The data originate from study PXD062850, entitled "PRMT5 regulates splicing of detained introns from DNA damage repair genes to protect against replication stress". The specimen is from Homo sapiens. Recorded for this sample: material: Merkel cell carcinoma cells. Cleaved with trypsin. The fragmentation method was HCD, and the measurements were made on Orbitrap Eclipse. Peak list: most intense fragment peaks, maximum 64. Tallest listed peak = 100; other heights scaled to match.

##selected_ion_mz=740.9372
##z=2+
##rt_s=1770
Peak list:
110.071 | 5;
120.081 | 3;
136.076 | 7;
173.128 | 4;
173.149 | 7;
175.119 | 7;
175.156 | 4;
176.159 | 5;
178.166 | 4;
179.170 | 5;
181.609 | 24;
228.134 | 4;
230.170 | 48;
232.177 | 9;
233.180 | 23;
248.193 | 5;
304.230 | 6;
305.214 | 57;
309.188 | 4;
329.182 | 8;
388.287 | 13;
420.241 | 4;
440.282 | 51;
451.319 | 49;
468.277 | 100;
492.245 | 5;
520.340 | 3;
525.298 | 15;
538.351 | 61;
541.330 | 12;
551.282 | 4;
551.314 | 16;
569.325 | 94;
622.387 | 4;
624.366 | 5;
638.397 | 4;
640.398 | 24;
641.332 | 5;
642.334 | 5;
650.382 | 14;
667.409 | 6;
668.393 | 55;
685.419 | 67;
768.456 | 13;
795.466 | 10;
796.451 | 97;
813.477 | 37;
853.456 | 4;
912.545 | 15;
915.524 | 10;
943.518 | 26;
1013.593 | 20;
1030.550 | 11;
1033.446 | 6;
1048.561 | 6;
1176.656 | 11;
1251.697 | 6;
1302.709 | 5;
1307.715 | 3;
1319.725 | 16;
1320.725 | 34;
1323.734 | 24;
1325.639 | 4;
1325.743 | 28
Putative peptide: [TMTpro]-YTVQFSK[TMTpro]
ID confidence: firm
Other possibilities: nothing close
Calculated monoisotopic mass: 1479.8583 Da | Error: +1.1 ppm | Share of listed intensity explained: 70% | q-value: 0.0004 | Source protein: Cell division cycle and apoptosis regulator protein 1 (CCAR1, Q8IX12) | Residues: 362-368 | Protein's organism: Homo sapiens | Stretches of unproven order: none
Peak identities:
468.277 → b_1
796.451 → b_4
569.325 → b_2
685.419 → y_3
538.351 → y_2
305.214 → intact tag
668.393 → b_3
440.282 → a_1
451.319 → y_1
813.477 → y_4
943.518 → b_5
640.398 → a_3
1013.593 → y_6
551.314 → b_2-H2O
912.545 → y_5
650.382 → b_3-H2O
768.456 → a_4
541.330 → a_2
1030.550 → b_6
915.524 → a_5
795.466 → y_4-H2O
329.182 → TVQ internal
136.076 → Y immonium
667.409 → y_3-H2O
228.134 → VQ internal
520.340 → y_2-H2O
120.081 → F immonium